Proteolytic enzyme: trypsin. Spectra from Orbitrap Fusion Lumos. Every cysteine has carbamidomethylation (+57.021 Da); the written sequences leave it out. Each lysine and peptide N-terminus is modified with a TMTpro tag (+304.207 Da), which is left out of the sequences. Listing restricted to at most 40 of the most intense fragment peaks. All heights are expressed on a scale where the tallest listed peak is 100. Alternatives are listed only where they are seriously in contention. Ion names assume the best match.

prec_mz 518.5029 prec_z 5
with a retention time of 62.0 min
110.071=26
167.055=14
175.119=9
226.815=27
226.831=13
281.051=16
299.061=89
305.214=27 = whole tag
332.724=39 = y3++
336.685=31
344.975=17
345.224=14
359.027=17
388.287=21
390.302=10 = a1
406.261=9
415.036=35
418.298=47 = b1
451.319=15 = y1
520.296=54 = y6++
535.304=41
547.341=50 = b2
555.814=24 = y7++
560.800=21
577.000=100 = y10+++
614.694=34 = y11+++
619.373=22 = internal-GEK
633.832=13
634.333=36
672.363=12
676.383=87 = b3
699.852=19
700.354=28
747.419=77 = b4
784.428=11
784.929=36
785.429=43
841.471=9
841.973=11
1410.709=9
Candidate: IEEALGEKAPYN(+0.98)GRK
ID confidence: 95%
Other possibilities: -
Chemical formula: C97[13C]21H193N23[15N]6O34; Precursor mass error: -0.4 ppm; Cleavages seen: 9 of 14; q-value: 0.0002; Measured neutral mass: 2587.478 Da